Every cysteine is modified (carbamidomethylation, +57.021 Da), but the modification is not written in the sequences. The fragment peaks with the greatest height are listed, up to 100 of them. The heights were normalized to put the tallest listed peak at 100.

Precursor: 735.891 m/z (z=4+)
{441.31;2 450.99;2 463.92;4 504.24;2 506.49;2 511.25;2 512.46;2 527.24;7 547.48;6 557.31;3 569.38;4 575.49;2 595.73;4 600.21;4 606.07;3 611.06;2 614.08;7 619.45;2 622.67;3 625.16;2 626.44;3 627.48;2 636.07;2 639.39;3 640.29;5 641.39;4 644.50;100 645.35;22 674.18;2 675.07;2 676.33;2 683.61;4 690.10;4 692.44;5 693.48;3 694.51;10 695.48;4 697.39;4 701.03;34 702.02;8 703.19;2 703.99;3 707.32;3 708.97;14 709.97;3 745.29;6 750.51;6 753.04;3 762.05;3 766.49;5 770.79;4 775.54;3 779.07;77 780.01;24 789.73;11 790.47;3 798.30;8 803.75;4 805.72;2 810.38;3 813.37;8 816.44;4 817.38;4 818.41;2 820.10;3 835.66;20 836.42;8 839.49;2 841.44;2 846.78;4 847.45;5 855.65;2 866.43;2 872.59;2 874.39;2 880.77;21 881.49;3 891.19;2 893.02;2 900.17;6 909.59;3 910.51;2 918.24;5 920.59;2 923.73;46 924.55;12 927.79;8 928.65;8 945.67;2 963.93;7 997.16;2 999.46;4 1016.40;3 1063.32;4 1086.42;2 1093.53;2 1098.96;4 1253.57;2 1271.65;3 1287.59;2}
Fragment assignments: [(504.24, "b5"), (644.50, "y12++"), (701.03, "y13++"), (708.97, "y22+++"), (745.29, "b8"), (779.07, "y15++"), (789.73, "y25+++"), (816.44, "b9"), (835.66, "y16++"), (880.77, "y28+++"), (923.73, "y29+++"), (1093.53, "y10"), (1271.65, "b15"), (1287.59, "y12")]
Peptide matches:
1. ATETTAGIAGAAAGQLGVLPPPPGTEEHAKK [0.99]
Monoisotopic mass: 2939.5352 Da; Matched intensity: 49%; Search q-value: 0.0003; Protein match: Uncharacterized protein (TCDM_06825, V5BFQ6); Species: Trypanosoma cruzi; Neutral mass: 2939.535 Da; Residues whose order the peaks leave open: A1-T2, G7-I8, G10-Q15, G17-V18, P22-K31

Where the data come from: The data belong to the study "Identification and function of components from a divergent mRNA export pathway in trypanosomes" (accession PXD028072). Origin (species): Trypanosoma cruzi Dm28c. Recorded for this sample: strain: Dm28c; treatment: pull-down bait TcSub2. The protease here was trypsin. The spectra were recorded on LTQ Orbitrap XL ETD. Fragments were measured at unit resolution, so match them within 0.5 m/z.